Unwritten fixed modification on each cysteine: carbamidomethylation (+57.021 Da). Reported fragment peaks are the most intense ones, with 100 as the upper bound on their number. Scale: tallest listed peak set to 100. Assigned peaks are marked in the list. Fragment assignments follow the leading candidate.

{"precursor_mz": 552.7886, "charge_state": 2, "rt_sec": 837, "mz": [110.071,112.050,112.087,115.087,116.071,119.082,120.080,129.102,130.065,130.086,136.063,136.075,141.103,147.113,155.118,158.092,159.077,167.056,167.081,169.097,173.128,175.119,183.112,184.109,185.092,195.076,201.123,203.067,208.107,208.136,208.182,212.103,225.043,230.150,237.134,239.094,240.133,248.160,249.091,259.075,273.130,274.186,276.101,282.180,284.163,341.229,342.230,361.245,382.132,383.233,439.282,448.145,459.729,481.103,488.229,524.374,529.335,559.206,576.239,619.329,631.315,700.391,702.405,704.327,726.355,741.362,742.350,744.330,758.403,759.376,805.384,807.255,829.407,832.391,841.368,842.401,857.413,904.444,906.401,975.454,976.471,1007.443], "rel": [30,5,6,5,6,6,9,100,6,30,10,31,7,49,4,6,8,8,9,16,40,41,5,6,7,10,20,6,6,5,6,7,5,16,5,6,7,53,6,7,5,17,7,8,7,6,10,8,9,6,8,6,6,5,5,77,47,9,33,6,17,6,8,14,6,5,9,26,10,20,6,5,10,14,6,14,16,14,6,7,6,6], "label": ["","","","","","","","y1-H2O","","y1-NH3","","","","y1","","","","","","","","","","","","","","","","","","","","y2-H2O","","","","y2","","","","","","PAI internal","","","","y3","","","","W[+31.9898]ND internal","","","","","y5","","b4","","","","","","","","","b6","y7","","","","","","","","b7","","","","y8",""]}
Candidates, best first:
- KW[+31.9898]NDPAITK (fairly high, 90%)
Chemical formula: C49H77N13O16 | Monoisotopic mass: 1103.5611 Da | Mass error: +1.4 ppm | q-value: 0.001 | Residues the ladder does not order: N3-D4, P5-A6

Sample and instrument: Enzyme used for proteolysis: trypsin. These are HCD spectra acquired on Q Exactive.